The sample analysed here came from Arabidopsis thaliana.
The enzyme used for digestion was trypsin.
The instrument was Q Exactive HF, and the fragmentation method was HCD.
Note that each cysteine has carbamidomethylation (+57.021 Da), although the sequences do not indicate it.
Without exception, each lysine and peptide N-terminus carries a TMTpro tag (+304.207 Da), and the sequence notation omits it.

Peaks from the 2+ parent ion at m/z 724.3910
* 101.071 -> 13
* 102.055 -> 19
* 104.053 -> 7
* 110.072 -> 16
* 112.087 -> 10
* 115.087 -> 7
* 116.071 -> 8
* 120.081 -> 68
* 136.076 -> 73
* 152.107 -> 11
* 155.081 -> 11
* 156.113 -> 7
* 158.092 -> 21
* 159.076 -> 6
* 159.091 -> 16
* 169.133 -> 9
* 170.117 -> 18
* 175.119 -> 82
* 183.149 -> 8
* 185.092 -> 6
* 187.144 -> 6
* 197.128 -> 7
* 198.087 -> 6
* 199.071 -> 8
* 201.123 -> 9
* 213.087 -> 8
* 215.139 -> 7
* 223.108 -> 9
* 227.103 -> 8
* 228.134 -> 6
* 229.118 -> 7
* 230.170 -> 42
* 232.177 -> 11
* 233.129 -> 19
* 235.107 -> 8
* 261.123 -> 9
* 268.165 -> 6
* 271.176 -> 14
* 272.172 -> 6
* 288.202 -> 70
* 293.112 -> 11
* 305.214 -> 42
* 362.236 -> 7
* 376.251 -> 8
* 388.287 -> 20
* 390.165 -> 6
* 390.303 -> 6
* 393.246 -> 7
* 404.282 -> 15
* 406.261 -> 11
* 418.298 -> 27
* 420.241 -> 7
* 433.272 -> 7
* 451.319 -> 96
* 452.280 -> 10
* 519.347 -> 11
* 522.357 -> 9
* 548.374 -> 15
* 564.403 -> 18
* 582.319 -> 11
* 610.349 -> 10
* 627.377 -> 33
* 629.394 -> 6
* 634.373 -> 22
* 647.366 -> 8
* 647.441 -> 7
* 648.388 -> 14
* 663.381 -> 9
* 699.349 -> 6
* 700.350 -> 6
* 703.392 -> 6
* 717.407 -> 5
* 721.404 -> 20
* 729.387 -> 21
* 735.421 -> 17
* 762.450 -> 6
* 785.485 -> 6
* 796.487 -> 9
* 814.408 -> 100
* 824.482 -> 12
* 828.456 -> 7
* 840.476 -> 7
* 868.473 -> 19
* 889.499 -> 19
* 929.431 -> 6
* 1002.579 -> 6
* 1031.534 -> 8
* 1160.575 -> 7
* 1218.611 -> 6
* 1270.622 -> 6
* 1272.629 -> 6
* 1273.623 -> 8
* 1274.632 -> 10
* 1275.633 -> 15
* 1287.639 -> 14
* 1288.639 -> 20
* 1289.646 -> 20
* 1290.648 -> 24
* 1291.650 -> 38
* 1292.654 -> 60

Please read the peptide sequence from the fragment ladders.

For the precursor at m/z 724.3910 in charge state 2+, the neutral mass is 1446.767 Da.

For the y series, read from the C-terminus and start from water plus a proton (19.018):
y1 175.119: +156.101 = R
y2 288.202: +113.083 = L/I
y? 814.408: +526.206 = an unread stretch
y? 929.431: +115.023 = D
From the last y ion to the intact peptide (MH+): 518.34 = tentatively L/I + T, after taking off the terminal +304.21, order unknown

From the N-terminus, the b series, with one proton (1.007) as its origin:
b1 406.261: +405.254 = T with the terminal +304.21
b2 519.347: +113.086 = L/I
b3 634.373: +115.026 = D
b4 721.404: +87.031 = S
b5 868.473: +147.069 = F
b6 1031.534: +163.061 = Y
b7 1160.575: +129.041 = E
Between the last b ion and the whole peptide (MH+ - H2O): 269.19 = tentatively L/I + R, order unknown

The peptide TLDSFYELR is the match, with a theoretical mass of 1446.768 Da. These steps cannot tell L from I.

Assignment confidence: high, 99%
What each peak is: {"imm E": 102.06, "imm R-NH3": 112.09, "imm F": 120.08, "imm Y": 136.08, "y1-NH3": 158.09, "y1": 175.12, "y2-NH3": 271.18, "y2": 288.20, "intact tag": 305.21, "b1": 406.26, "b2": 519.35, "b3": 634.37, "b4-H2O": 703.39, "b4": 721.40, "y6": 814.41, "a5": 840.48, "b5": 868.47, "y7": 929.43, "b6": 1031.53, "b7": 1160.58}